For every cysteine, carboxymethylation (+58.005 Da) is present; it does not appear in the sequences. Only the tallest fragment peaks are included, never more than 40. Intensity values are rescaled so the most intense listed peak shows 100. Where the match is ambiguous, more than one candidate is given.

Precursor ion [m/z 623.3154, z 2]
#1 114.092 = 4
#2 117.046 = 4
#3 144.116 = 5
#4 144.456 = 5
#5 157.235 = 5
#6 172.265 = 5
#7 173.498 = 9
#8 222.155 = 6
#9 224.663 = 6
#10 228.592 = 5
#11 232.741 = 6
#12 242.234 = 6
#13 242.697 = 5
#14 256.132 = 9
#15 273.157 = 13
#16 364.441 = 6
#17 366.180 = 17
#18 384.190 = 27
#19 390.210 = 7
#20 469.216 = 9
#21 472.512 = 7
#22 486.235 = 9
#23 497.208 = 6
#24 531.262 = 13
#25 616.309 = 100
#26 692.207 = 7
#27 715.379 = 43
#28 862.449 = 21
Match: [+27.9949]-LNQFVPEAGSR, highly likely
Molecular formula: C54H84N16O18 | Calculated mass: 1244.6150 Da | Bonds covered: 5 of 10 | Residues the ladder does not order: L1-N2, P6-E7, A8-R11
Peak identities: y4 (390.210); y6 (616.309); y7 (715.379); y8 (862.449); b2 (256.132); b3 (384.190); b4 (531.262); b3-18 (366.180); a1 (114.092)

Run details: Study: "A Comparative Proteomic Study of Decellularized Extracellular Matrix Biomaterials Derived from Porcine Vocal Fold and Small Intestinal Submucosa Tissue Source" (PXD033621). The sample originates from Sus scrofa. The sample: material: vocal fold; treatment: decellularized. Protease used: trypsin. Spectra were acquired on Orbitrap Fusion.